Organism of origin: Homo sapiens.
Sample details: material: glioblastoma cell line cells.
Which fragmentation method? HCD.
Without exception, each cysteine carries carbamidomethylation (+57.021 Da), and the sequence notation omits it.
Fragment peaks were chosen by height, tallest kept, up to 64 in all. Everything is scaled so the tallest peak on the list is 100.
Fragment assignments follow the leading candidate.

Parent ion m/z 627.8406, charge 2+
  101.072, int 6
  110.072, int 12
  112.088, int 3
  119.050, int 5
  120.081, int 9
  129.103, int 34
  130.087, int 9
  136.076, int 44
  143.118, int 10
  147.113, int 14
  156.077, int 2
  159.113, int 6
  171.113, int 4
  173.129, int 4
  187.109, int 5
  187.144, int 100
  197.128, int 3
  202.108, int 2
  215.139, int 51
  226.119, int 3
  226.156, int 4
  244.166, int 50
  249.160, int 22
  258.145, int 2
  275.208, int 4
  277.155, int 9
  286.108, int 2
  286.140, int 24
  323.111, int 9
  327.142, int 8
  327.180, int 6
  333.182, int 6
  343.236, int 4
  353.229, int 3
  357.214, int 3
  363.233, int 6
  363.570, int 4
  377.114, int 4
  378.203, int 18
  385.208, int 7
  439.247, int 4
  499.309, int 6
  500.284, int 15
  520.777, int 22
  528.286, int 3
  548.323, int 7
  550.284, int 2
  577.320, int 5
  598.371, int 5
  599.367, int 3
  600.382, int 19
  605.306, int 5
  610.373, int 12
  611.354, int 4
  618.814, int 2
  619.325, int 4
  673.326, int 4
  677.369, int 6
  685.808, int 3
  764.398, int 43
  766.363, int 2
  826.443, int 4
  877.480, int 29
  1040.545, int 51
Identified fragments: [(147.11, "y1+"), (275.21, "y2+"), (548.32, "y4+"), (677.37, "y5+"), (764.40, "y6+"), (877.48, "y7+"), (439.25, "y7++"), (1040.55, "y8+"), (520.78, "y8++"), (577.32, "y9++"), (215.14, "b2+"), (378.20, "b3+"), (129.10, "y1-H2O+"), (130.09, "y1-NH3+"), (197.13, "b2-H2O+"), (187.14, "a2+"), (619.33, "parent-NH3++"), (249.16, "internal LY-CO"), (277.16, "internal LY"), (377.11, "internal SEC"), (136.08, "Y immonium")]
Peptide: TLYISECLKK
Est. probability: 90%
Chemical formula: C56H95N13O17S
Monoisotopic mass: 1253.6690 Da
Error: -1.8 ppm
Matched intensity: 62%
Protein match: Actin-related protein 2/3 complex subunit 3 (ARPC3, O15145)
Residues: 72-81
Taxon: Homo sapiens
Order not shown by the fragments: C7-L8